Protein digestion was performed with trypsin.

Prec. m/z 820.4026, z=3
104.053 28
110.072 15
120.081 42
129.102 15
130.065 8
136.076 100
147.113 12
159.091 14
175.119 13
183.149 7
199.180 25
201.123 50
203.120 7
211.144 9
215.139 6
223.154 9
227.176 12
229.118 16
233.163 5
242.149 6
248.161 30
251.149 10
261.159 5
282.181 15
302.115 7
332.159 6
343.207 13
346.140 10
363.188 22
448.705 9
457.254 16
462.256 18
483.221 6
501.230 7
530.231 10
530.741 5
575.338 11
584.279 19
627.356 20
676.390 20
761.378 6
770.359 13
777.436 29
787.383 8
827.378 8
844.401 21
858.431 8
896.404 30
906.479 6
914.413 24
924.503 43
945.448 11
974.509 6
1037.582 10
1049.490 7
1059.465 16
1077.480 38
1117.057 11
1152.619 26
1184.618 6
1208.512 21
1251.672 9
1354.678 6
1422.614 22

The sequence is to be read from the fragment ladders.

In neutral form, the 3+ precursor at m/z 820.4026 has a mass of 2458.186 Da.

y-ion ladder, read starting at the C-terminus, from H2O plus a proton (19.018):
y1 147.113: +128.095 = K
y2 248.161: +101.048 = T
y3 363.188: +115.027 = D
y4 462.256: +99.068 = V
y5 575.338: +113.082 = L/I
y6 676.390: +101.052 = T
y7 777.436: +101.046 = T
y8 924.503: +147.067 = F
y9 1037.582: +113.079 = L/I
y10 1152.619: +115.037 = D
y11 1251.672: +99.053 = V
Last y ion to MH+: 1207.52 = an unassigned stretch

b series, N-terminal end first, starting from the mass of a proton (1.007):
b2 251.149: +250.142 = tentatively H + L/I, order unknown
b ion 584.279: +333.130 = tentatively F + W, or M(+15.99) + W, order unknown
b ion 770.359: +186.080 = W
b ion 827.378: +57.019 = G
b ion 914.413: +87.035 = S
b ion 1077.480: +163.067 = Y
b ion 1208.512: +131.032 = M
b ion 1422.614: +214.102 = tentatively D + V, order unknown

From these steps alone: <250.142><333.130>WGSYMVDLFTTLVDTK. Mass does not tell L from I, so L stands for either.

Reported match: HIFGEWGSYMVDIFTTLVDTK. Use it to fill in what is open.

250.142 Da is HI, whose residues add up to 250.143.
333.130 Da is FGE, whose residues add up to 333.132.
The whole peptide comes to 2458.188 Da, against 2458.186 measured.

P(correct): 0.99
Fragment assignments: 104.053: immonium M, 110.072: immonium H, 120.081: immonium F, 129.102: y1-H2O, 136.076: immonium Y, 147.113: y1, 159.091: immonium W, 201.123: internal DI-CO, 215.139: internal TL, 223.154: a2, 229.118: internal DI, 233.163: internal IF-CO, 248.161: y2, 251.149: b2, 261.159: internal IF, 346.140: internal MVD, 363.188: y3, 448.705: b8-H2O++, 462.256: y4, 530.231: b9-H2O++, 575.338: y5, 584.279: b5, 676.390: y6, 770.359: b6, 777.436: y7, 827.378: b7, 896.404: b8-H2O, 906.479: y8-H2O, 914.413: b8, 924.503: y8, 1037.582: y9, 1049.490: a9, 1059.465: b9-H2O, 1077.480: b9, 1152.619: y10, 1208.512: b10, 1251.672: y11, 1422.614: b12